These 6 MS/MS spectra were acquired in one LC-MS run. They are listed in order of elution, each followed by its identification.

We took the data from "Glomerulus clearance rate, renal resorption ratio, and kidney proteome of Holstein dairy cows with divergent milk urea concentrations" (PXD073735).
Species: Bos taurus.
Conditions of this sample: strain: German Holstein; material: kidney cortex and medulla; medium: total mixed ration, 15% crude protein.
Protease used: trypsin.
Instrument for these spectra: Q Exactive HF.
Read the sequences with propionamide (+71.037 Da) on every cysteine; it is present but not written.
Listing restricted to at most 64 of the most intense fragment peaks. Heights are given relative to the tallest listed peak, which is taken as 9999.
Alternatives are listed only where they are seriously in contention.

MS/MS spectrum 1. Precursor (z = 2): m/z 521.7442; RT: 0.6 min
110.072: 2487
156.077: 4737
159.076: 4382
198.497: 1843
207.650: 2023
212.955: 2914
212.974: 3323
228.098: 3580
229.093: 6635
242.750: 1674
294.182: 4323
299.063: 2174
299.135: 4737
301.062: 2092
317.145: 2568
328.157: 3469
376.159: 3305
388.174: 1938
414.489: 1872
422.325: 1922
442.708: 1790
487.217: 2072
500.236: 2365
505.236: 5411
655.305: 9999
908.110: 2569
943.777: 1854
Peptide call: ASSAAPAHGHH 0.99
Modified residues: none
Intensity explained: 48%
Protein match: ATP synthase F(0) complex subunit j, mitochondrial (ATP5MJ, P14790)
Residues: 50-60
Neutral mass: 1041.474 Da
Residues the ladder does not order: A1-S2, S3-A4, P6-A7, H8-H10
Matched peaks: 110.072: imm H, 156.077: y(1), 159.076: b(2), 228.098: b(3)-H2O, 299.135: b(4)-H2O, 317.145: b(4), 328.157: y(6)++, 442.708: y(9)++, 487.217: y(4), 500.236: int(PAHGH), 655.305: y(6)

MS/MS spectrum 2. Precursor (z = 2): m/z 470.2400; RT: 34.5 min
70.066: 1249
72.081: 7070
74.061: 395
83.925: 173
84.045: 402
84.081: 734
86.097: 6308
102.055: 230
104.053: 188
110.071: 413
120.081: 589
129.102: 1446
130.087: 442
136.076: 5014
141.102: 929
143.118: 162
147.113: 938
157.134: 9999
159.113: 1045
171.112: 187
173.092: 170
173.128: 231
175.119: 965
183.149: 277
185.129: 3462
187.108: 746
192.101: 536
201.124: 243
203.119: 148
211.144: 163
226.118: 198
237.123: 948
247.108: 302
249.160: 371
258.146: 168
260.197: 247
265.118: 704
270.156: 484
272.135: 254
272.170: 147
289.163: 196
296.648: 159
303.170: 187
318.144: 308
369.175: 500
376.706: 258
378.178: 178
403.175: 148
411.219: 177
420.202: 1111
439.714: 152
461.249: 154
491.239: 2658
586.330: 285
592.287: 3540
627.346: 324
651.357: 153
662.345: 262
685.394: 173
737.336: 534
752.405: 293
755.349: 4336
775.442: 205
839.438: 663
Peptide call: AIYTAMNR 0.99
Modified residues: none
Intensity explained: 64%
Protein match: Acyl-CoA dehydrogenase family member 10 (LOC511425, A0AAA9TJ26)
Residues: 452-459
Neutral mass: 938.465 Da
Residues the ladder does not order: A1-I2
Matched peaks: 74.061: imm T, 86.097: imm L/I, 104.053: imm M, 136.076: imm Y, 157.134: a(2), 173.092: int(TA), 175.119: y(1), 185.129: b(2), 237.123: int(YT-CO), 247.108: int(YT-H2O), 265.118: int(YT), 272.135: y(2)-NH3, 289.163: y(2), 296.648: y(5)++, 369.175: y(6)-H2O++, 378.178: y(6)++, 403.175: y(3)-NH3, 420.202: y(3), 491.239: y(4), 592.287: y(5), 737.336: y(6)-H2O, 755.349: y(6)

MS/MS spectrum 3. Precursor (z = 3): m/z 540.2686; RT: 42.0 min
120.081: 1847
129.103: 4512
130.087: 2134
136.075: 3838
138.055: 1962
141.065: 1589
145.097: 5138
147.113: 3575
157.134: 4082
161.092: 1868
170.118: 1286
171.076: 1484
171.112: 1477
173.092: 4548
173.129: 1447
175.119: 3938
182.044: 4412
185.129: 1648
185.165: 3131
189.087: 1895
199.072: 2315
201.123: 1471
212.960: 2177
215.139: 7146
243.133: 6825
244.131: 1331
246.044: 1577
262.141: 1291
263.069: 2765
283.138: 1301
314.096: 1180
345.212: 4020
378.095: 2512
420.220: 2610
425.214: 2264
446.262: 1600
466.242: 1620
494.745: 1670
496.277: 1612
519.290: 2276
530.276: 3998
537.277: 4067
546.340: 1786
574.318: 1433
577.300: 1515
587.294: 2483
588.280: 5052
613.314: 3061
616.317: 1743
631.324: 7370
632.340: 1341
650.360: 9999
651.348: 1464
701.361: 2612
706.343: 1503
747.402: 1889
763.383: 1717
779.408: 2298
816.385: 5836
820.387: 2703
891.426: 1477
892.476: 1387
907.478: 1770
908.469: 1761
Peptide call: RLMETPANEMTPTK 0.99
Modified residues: none
Intensity explained: 24%
Protein match: Cytosol aminopeptidase (LAP3, P00727)
Residues: 201-214
Neutral mass: 1617.784 Da
Residues the ladder does not order: R1-M3, P12-T13
Matched peaks: 129.103: y(1)-H2O, 130.087: y(1)-NH3, 147.113: y(1), 201.123: b(3)++, 283.138: int(PAN), 345.212: y(3), 446.262: y(4), 494.745: y(9)++, 530.276: b(4), 577.300: y(5), 613.314: b(5)-H2O, 631.324: b(5), 706.343: y(6), 820.387: y(7), 891.426: y(8)

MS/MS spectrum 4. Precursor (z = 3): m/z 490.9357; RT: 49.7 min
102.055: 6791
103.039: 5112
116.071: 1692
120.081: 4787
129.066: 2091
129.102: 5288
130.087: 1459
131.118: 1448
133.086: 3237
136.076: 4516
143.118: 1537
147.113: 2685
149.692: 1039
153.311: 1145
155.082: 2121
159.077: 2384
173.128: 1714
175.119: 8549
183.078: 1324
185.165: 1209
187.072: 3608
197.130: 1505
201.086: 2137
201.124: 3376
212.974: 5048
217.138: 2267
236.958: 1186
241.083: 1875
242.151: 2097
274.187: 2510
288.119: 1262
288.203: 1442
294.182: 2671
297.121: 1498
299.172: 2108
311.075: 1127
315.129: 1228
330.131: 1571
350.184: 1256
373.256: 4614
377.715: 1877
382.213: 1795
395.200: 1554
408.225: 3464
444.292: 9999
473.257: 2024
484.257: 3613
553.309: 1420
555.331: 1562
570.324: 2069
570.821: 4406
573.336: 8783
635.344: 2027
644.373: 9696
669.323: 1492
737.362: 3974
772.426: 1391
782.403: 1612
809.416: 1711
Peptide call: IQGLTGEQAEAVVR 0.99
Modified residues: none
Intensity explained: 40%
Protein match: Cytoplasmic dynein 1 heavy chain 1 (DYNC1H1, E1BDX8)
Residues: 3949-3962
Neutral mass: 1469.785 Da
Residues the ladder does not order: I1-Q2, L4-G6
Matched peaks: 102.055: imm E, 175.119: y(1), 242.151: b(2), 274.187: y(2), 288.119: int(TGE), 297.121: int(GEQ-H2O), 299.172: b(3), 315.129: int(GEQ), 373.256: y(3), 377.715: y(7)-H2O++, 444.292: y(4), 555.331: y(5)-H2O, 570.324: b(6), 573.336: y(5), 644.373: y(6), 772.426: y(7), 809.416: b(8)-H2O

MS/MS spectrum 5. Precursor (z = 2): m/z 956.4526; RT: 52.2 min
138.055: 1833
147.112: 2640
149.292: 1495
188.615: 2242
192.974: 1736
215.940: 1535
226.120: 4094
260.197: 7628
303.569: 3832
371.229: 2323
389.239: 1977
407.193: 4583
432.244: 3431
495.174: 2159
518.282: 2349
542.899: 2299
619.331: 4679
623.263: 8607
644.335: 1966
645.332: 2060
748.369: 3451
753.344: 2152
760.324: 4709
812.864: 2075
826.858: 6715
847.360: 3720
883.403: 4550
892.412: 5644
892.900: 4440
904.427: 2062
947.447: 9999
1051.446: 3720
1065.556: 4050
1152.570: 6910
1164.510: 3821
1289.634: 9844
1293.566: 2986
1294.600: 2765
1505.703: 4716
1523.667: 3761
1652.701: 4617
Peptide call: KYDTDHSGFIETEELK 0.99
Modified residues: none
Intensity explained: 78%
Protein match: Calbindin (CALB1, P04467)
Residues: 109-124
Neutral mass: 1910.891 Da
Residues the ladder does not order: Y2-D3, T4-D5, G8-F9
Matched peaks: 147.112: y(1), 260.197: y(2), 371.229: y(3)-H2O, 389.239: y(3), 407.193: b(3), 495.174: int(YDTD), 518.282: y(4), 619.331: y(5), 623.263: b(5), 645.332: y(11)++, 748.369: y(6), 753.344: b(13)-H2O++, 760.324: b(6), 826.858: b(14)++, 847.360: b(7), 883.403: b(15)++, 892.412: y(15)++, 947.447: parent-H2O++, 1051.446: b(9), 1065.556: y(9), 1152.570: y(10), 1164.510: b(10), 1289.634: y(11), 1293.566: b(11), 1505.703: y(13), 1523.667: b(13), 1652.701: b(14)

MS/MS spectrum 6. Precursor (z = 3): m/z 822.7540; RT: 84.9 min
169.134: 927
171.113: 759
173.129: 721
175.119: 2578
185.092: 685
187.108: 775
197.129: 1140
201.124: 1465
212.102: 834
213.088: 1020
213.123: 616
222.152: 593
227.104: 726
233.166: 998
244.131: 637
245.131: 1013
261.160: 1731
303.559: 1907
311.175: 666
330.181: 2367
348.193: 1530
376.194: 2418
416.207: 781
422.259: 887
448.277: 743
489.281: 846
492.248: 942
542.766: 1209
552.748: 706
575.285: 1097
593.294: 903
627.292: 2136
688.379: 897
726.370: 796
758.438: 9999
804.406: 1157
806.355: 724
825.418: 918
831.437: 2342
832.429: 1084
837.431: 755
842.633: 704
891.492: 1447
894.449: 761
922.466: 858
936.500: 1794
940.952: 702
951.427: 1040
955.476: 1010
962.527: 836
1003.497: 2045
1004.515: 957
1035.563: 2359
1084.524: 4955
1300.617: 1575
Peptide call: IFSLPPPAETLSEPNFYDTISK 0.90
Modified residues: none
Intensity explained: 29%
Protein match: Small integral membrane protein 19 (SMIM19, A5D7B5)
Residues: 53-74
Neutral mass: 2465.240 Da
Residues the ladder does not order: I1-F2, P5-L11, S12-E13, P14-F16, Y17-D18, T19-K22
Matched peaks: 233.166: a(2), 261.160: b(2), 330.181: b(3)-H2O, 348.193: b(3), 448.277: y(4), 492.248: int(PPPAE), 542.766: y(9)++, 593.294: int(PPPAET), 726.370: y(6), 1003.497: y(18)++, 1035.563: b(10)-H2O, 1084.524: y(9), 1300.617: y(11)